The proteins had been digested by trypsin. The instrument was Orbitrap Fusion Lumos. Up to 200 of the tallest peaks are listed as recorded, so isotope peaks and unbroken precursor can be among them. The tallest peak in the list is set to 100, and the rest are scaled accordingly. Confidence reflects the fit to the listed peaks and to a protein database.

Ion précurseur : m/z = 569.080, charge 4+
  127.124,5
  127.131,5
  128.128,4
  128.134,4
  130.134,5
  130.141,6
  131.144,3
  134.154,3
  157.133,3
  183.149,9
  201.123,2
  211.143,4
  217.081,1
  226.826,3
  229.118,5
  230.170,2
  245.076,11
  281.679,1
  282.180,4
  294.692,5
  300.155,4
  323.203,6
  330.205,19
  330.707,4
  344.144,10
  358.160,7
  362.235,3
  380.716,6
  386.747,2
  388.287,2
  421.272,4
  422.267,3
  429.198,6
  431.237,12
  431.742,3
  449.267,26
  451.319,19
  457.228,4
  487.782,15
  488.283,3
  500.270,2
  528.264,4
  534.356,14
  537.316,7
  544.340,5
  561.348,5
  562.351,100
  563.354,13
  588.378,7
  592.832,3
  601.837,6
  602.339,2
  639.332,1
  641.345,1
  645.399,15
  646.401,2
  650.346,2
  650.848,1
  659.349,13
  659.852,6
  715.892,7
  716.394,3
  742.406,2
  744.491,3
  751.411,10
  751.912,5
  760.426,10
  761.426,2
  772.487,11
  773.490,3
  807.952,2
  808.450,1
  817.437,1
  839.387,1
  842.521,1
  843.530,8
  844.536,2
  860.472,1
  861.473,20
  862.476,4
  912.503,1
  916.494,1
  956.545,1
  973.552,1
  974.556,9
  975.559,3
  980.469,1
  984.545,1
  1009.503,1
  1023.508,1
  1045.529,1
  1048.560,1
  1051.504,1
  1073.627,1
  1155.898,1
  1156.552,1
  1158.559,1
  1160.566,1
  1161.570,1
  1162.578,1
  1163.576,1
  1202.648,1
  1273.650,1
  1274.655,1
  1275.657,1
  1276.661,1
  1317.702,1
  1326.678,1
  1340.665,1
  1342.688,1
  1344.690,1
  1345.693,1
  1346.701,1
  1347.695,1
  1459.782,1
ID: (tmtpro)-GSLPIALDEVITDGHK(tmtpro)
Confidence: 99%
Bond coverage: 15 of 15
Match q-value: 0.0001
Order taken from the database: none
Fragment annotation: 127.124 reporter ion, 127.131 reporter ion, 128.128 reporter ion, 128.134 reporter ion, 130.134 reporter ion, 130.141 reporter ion, 131.144 reporter ion, 134.154 reporter ion, 183.149 internal-LP-CO, 201.123 internal-SL, 211.143 internal-LP, 217.081 internal-TD, 229.118 internal-LD, 245.076 internal-DE, 282.180 internal-PIA, 294.692 y2++, 300.155 internal-ALD, 323.203 y3++, 344.144 internal-DEV, 358.160 internal-LDE, 362.235 b1, 380.716 y4++, 421.272 a2, 429.198 internal-ALDE, 431.237 y5++, 431.742 y5++ 13C, 449.267 b2, 451.319 y1, 457.228 internal-LDEV, 487.782 y6++, 488.283 y6++ 13C, 534.356 a3, 537.316 y7++, 544.340 b3-H2O, 562.351 b3, 563.354 b3 13C, 588.378 y2, 592.832 y8-H2O++, 601.837 y8++, 602.339 y8++ 13C, 639.332 internal-PIALDE, 645.399 y3, 646.401 y3 13C, 650.346 y9-H2O++, 650.848 y9-H2O++ 13C, 659.349 y9++, 659.852 y9++ 13C, 715.892 y10++, 716.394 y10++ 13C, 744.491 a5, 751.411 y11++, 751.912 y11++ 13C, 760.426 y4, 761.426 y4 13C, 772.487 b5, 773.490 b5 13C, 807.952 y12++, 808.450 y12++ 13C, 843.530 b6, 844.536 b6 13C, 861.473 y5, 862.476 y5 13C, 956.545 y15++, 974.556 y6, 975.559 y6 13C, 1073.627 y7, 1317.702 y9